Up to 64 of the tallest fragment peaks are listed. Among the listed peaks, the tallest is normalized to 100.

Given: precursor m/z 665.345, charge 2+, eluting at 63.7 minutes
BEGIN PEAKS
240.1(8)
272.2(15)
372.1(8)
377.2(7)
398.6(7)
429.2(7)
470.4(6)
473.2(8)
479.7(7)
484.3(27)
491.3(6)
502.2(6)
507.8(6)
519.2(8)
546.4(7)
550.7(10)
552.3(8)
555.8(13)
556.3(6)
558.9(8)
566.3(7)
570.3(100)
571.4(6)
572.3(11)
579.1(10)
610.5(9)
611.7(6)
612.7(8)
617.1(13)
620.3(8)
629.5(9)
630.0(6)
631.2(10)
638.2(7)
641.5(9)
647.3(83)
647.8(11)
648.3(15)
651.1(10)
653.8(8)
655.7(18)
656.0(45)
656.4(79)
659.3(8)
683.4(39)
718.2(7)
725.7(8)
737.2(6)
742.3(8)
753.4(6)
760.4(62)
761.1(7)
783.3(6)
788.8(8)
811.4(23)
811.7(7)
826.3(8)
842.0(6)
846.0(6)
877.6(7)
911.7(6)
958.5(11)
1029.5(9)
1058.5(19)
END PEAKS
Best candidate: ATQAFQLPSNPR
P(correct): 99%
Modified residues: none
Molecular formula: C58H92N18O18
Intensity explained: 54%
Backbone bonds with an ion: 7 of 11
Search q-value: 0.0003
Taxon: Prymnesium parvum
Residues whose order the peaks leave open: A1-Q3, S9-N10, P11-R12
Peak identities: 272.2 is y2 +PR; 473.2 is y4 +SN; 570.3 is y5 +P; 683.4 is y6 +L; 811.4 is y7 +Q; 958.5 is y8 +F; 479.7 is y8++; 1029.5 is y9 +A; 372.1 is b4; 519.2 is b5 +F; 647.3 is b6 +Q; 760.4 is b7 +L; 1058.5 is b10 +PSN; 552.3 is y5-H2O; 502.2 is b5-NH3; 742.3 is b7-H2O; 491.3 is a5; 656.4 is precursor-H2O++; 571.4 is y5 iso1

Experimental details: The sample was sourced from Prymnesium parvum. Sample details: strain: 12B1; material: lyophilized cell pellet; extract: tryptic peptides (urea/SDS lysate). The digest was prepared with trypsin. Fragmentation by CID; spectra measured on Orbitrap Fusion. Low-resolution MS/MS; allow 0.5 m/z on fragment masses.